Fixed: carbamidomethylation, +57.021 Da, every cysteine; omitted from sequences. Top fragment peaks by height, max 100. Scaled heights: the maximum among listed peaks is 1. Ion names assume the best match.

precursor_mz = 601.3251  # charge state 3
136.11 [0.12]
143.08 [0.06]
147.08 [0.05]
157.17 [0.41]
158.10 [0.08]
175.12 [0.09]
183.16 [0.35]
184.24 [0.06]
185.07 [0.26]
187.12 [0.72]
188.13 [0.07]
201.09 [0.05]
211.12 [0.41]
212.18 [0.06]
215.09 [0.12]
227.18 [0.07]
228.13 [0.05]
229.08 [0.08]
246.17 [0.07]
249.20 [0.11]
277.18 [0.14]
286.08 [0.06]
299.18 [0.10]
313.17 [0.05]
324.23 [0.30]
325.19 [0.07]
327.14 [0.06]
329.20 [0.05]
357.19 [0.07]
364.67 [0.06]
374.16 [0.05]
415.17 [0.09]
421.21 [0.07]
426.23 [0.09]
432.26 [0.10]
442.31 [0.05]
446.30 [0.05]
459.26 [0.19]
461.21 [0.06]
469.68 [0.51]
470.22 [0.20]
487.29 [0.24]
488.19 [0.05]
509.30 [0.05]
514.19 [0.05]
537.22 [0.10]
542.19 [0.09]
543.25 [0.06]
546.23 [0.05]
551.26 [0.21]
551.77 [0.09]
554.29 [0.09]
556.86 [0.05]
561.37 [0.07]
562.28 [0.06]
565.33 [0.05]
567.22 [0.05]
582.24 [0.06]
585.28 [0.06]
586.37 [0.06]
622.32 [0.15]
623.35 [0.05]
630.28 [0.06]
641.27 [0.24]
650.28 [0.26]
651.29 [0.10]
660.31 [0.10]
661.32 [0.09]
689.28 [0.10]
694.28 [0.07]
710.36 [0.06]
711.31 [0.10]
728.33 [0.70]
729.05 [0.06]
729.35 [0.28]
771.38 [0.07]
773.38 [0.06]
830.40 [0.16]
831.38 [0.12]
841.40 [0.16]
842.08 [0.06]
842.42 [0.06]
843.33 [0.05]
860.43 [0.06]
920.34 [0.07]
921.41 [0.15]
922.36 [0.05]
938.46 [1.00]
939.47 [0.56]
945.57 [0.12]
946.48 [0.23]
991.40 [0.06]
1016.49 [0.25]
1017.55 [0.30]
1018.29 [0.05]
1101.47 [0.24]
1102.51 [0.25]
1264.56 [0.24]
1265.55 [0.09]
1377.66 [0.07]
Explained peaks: 136.11: Imm-Y, 175.12: y1, 187.12: a2, 215.09: b2, 364.67: y6^2, 421.21: y7^2, 426.23: y3, 469.68: y8^2, 537.22: y4-17, 542.19: y9-18^2, 551.26: y9^2, 554.29: y4, 641.27: y5, 689.28: y11^2, 710.36: y6-18, 711.31: y6-17, 728.33: y6, 841.40: y7, 921.41: y8-17, 922.36: y8-17 M+1, 938.46: y8, 939.47: y8 M+1, 1101.47: y9, 1264.56: y10, 1265.55: y10 M+1, 1377.66: y11
Rank 1: TIPLLYYPLSSQNHR, secure, 99%
Molecular formula: C83H128N22O23; Calculated monoisotopic mass: 1800.9523 Da; Share of listed intensity explained: 43%; Backbone bonds with an ion: 11 of 14; Residues whose order the peaks leave open: T1-I2, P3-L4, N13-H14

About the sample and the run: Sample from Trichodesmium erythraeum IMS101. Conditions of this sample: strain: IMS101. The protease here was trypsin. Instrument | Orbitrap Fusion. Expect fragment mass errors of up to 0.5 m/z.